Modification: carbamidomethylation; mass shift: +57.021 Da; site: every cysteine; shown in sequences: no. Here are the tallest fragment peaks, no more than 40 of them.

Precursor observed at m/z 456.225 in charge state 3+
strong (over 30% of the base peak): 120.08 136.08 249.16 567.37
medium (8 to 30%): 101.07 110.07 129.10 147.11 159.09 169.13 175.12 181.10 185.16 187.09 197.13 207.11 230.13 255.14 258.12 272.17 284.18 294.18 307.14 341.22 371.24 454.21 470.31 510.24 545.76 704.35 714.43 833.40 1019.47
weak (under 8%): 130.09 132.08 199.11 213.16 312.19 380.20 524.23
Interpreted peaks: 147.11 [y1+]; 307.14 [y2+]; 454.21 [y3+]; 704.35 [y5+]; 833.40 [y6+]; 1019.47 [y7+]; 510.24 [y7++]; 545.76 [y8++]; 129.10 [y1-H2O+]; 130.09 [y1-NH3+]; 249.16 [a2+]; 230.13 [AW-CO internal]; 258.12 [AW internal]; 380.20 [EHI internal]; 524.23 [AWEH internal]; 110.07 [H immonium]; 120.08 [F immonium]; 136.08 [Y immonium]; 159.09 [W immonium]
Matches:
1) LYAWEHIFCK	almost certain, 99%
Modifications: only the fixed ones
Chemical formula: C66H91N15O15S
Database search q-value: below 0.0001
From protein: ATP-binding cassette sub-family C member 9 (Abcc9, P70170)
Protein positions: 505-514
Residues the ladder does not order: L1-Y2, H6-I7
Another precursor seems to contribute: VLQPTIFPVVPR/3 at m/z 455.95, with 175.12 [y1+]; 213.16 [b2+]; 272.17 [y2+]; 341.22 [b3+]; 371.24 [y3+]; 470.31 [y4+]; 714.43 [y6+]

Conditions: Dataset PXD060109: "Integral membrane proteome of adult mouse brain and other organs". The sample derives from Mus musculus. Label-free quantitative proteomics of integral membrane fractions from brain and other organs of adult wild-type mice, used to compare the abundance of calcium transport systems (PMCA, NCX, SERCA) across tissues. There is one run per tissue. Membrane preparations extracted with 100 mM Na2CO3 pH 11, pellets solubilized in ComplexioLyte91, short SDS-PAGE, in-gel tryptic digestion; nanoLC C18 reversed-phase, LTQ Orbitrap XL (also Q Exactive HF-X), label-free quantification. Sample conditions: genotype: wild type; material: skeletal muscle; extract: integral membrane fraction (carbonate-extracted); time: adult. Digestion: trypsin.